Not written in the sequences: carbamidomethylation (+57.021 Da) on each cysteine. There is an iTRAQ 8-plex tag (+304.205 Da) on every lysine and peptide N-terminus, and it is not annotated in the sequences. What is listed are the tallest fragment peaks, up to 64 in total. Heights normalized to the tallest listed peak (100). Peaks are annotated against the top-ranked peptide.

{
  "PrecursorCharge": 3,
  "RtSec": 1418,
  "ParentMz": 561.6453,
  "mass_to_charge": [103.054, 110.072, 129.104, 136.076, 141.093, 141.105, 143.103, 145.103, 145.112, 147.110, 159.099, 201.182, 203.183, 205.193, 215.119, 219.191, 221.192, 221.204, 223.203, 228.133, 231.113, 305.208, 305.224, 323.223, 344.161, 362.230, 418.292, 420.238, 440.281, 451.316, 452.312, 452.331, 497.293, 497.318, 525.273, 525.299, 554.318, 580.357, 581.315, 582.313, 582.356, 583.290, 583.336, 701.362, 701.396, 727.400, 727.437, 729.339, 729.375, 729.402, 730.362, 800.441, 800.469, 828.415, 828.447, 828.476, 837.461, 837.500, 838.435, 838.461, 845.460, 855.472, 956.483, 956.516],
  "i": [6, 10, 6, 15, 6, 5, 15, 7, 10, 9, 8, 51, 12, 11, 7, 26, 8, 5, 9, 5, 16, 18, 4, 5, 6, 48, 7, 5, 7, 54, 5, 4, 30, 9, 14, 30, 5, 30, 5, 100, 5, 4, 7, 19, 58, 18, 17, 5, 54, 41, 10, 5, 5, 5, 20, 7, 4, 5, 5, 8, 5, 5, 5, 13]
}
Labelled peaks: y1 +K 451.316; y2 +E 580.357; y3 +F 727.437; y4 +Q 855.472; b1 +G 362.230; b2 +Y 525.299; b3 +G 582.313; b4 +F 729.375; b5 +V 828.447; b6 +Q 956.516; y4-H2O 837.461; y4-NH3 838.461; a2 497.293; a3 554.318; int VQ 228.133; immonium Y 136.076; intact tag 305.208
Match: GYGFVQFEK
Match confidence: 99%
Bonds covered: 8 of 8
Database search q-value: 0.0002
Order not fixed by the main ion series: none

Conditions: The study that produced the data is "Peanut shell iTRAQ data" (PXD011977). The biological material was derived from Arachis hypogaea. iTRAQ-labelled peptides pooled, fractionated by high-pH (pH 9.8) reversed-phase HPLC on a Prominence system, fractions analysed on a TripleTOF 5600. Conditions of this sample: run type: fraction series; material: shell; extract: high-pH reversed-phase peptide fraction; itraq channels: mixed treatment conditions. The digest was prepared with trypsin. The instrument was TripleTOF 5600.